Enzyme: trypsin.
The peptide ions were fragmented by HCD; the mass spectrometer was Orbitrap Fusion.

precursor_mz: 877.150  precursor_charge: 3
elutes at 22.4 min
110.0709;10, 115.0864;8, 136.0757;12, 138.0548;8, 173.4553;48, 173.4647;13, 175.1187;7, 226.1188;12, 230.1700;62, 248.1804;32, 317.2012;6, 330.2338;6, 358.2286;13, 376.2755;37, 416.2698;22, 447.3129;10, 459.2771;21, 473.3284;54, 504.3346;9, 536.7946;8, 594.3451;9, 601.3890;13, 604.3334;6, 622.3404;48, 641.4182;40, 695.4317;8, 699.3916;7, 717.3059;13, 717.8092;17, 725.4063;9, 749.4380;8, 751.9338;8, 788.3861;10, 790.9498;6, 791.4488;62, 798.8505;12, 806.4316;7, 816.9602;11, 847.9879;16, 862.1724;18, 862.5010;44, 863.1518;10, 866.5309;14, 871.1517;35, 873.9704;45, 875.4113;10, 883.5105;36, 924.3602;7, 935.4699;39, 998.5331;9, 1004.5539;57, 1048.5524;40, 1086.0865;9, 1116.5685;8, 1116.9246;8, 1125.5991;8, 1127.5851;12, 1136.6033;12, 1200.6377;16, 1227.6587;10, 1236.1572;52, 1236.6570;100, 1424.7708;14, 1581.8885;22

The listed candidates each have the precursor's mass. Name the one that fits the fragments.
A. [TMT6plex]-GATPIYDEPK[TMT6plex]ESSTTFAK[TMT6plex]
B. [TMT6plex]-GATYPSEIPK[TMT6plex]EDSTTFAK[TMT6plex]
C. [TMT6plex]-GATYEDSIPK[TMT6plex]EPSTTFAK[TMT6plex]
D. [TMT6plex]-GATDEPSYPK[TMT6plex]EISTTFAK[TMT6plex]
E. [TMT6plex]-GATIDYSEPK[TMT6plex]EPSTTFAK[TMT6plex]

[TMT6plex]-GATYPSEIPK[TMT6plex]EDSTTFAK[TMT6plex], labeled B.

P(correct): 99%
Fragment matches: 136.0757 = imm(Y), 230.1700 = intact tag, 330.2338 = a2, 358.2286 = b2, 376.2755 = y1, 447.3129 = y2, 459.2771 = b3, 594.3451 = a4, 604.3334 = b4-H2O, 622.3404 = b4, 695.4317 = y4, 699.3916 = internal PK[TMT6plex]ED, 751.9338 = b10²⁺, 791.4488 = y10²⁺, 806.4316 = b6, 847.9879 = y11²⁺, 871.1517 = parent-H2O³⁺, 873.9704 = b12²⁺, 883.5105 = y6, 935.4699 = b7, 998.5331 = y7, 1004.5539 = y14²⁺, 1048.5524 = b8, 1086.0865 = y15²⁺, 1127.5851 = y8, 1136.6033 = y16²⁺, 1581.8885 = y10